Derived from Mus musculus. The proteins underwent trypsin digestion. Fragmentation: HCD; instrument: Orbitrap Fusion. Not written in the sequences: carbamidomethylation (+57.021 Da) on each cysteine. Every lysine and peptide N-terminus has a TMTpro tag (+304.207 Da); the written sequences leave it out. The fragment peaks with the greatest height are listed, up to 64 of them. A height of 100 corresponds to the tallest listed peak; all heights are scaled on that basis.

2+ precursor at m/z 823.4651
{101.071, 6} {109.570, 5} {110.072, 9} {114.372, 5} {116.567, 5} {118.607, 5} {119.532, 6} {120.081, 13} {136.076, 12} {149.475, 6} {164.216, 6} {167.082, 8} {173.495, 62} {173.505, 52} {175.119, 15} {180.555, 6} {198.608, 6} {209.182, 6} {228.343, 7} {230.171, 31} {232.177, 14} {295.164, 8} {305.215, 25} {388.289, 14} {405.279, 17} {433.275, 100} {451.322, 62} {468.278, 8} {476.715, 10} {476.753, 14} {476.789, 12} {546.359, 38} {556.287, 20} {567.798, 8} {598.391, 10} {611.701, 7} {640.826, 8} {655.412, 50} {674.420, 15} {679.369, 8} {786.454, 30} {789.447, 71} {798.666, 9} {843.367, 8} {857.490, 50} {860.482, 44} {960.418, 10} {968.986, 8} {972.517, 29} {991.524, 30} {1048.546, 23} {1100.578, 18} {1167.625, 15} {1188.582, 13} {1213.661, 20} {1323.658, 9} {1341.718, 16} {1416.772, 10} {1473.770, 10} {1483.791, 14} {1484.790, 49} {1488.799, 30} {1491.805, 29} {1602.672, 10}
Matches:
1) QIQDAMGFK (very high, 99%)
Calculated mass: 1644.9155 Da | Error: +0.1 ppm | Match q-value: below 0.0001 | Protein: Plasminogen activator inhibitor 1 (Serpine1, P22777) | Location: 80-88 | Neutral mass: 1644.916 Da
Interpreted peaks: 451.322 is y1, 598.391 is y2, 655.412 is y3, 786.454 is y4, 857.490 is y5, 972.517 is y6, 1100.578 is y7, 1213.661 is y8, 433.275 is b1, 546.359 is b2, 674.420 is b3, 789.447 is b4, 860.482 is b5, 991.524 is b6, 1048.546 is b7, 405.279 is a1, 101.071 is imm Q, 120.081 is imm F, 305.215 is cleaved tag